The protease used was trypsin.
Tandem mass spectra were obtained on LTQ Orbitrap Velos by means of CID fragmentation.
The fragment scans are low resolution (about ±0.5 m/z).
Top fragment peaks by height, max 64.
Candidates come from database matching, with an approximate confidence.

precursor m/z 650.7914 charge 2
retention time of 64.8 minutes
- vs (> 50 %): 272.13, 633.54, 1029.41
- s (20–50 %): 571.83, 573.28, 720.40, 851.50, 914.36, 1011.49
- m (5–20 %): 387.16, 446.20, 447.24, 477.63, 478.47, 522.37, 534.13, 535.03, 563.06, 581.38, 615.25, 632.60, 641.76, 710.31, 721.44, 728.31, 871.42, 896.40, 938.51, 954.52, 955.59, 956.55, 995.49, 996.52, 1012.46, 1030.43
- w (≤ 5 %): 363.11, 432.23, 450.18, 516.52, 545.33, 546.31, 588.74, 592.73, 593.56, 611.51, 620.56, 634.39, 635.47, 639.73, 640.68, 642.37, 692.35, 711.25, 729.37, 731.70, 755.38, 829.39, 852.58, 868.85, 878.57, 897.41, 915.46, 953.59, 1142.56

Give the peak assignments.
272.13 is y2, 387.16 is y3, 573.28 is y4, 720.40 is y5, 851.50 is y6, 938.51 is y7, 995.49 is y8, 1142.56 is y9, 571.83 is y9(2+), 615.25 is y10(2+), 363.11 is b4, 450.18 is b5, 581.38 is b6, 728.31 is b7, 914.36 is b8, 1029.41 is b9, 432.23 is b5-H2O, 710.31 is b7-H2O, 896.40 is b8-H2O, 1011.49 is b9-H2O, 641.76 is parent-H2O(2+), 711.25 is b7-H2O isotope, 721.44 is y5 isotope, 729.37 is b7 isotope, 852.58 is y6 isotope, 897.41 is b8-H2O isotope, 915.46 is b8 isotope, 996.52 is y8 isotope, 1012.46 is b9-H2O isotope, 1030.43 is b9 isotope

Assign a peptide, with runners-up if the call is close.
ASFGSMFWDPR
Conf.: 99%

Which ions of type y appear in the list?
y2, y3, y4, y5, y6, y7, y8, y9 and y10.